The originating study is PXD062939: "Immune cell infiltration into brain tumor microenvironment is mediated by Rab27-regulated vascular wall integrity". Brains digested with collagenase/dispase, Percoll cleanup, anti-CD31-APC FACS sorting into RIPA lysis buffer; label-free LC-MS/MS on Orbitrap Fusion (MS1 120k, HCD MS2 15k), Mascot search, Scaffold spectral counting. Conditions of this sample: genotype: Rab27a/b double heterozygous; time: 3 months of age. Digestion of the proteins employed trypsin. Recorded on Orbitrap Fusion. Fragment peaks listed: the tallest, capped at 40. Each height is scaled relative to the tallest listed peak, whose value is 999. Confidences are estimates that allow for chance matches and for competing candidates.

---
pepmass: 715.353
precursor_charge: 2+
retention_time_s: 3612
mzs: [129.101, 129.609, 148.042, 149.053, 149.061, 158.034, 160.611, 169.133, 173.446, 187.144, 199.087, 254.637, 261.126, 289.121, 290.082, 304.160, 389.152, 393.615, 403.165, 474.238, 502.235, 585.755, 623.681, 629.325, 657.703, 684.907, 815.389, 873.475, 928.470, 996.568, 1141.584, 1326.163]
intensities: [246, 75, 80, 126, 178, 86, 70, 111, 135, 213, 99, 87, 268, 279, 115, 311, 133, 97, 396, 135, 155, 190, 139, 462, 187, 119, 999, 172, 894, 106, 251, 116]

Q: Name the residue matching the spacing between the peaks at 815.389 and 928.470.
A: Peak-to-peak difference 113.081; matches leucine or isoleucine (L/I), residue mass 113.084.

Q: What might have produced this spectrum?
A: [+27.9949]-IM[+15.9949]NVIGEPIDER
ID confidence: probable, 90%

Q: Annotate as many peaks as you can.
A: 815.389: y7, 928.470: y8, 629.325: y5, 403.165: b3, 304.160: y2, 289.121: b2, 261.126: a2, 1141.584: y10, 502.235: b4, 474.238: a4

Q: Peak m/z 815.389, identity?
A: The signal at m/z 815.389 corresponds to y7, namely the last 7 residues (GEPIDER), charge 1+.